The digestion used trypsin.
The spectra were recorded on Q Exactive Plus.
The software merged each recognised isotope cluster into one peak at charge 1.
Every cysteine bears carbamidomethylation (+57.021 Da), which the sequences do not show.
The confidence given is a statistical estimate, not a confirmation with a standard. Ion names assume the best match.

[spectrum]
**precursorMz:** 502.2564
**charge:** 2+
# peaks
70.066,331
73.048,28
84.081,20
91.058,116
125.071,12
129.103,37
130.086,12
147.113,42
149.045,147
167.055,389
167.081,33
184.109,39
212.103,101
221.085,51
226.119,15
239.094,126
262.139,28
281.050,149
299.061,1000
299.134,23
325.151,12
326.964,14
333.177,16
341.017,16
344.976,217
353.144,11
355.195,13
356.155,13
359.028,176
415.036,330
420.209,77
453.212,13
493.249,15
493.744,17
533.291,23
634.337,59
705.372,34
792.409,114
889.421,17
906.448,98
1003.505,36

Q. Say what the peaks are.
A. 147.113 is y1 +K, 262.139 is y2 +D, 333.177 is y3 +A, 420.209 is y4 +S, 533.291 is y5 +I, 634.337 is y6 +T, 705.372 is y7 +A, 792.409 is y8 +S, 906.448 is y9 +N, 212.103 is b2 +PN, 299.134 is b3 +S, 129.103 is y1-H2O, 130.086 is y1-NH3, 889.421 is y9-NH3, 353.144 is b4-NH3, 453.212 is b5-H2O, 184.109 is a2, 493.249 is p-H2O^2+, 493.744 is p-NH3^2+, 1003.505 is p, 70.066 is immonium P, 84.081 is immonium K-NH3

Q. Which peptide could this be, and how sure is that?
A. {"PNSATISADK": "99%"}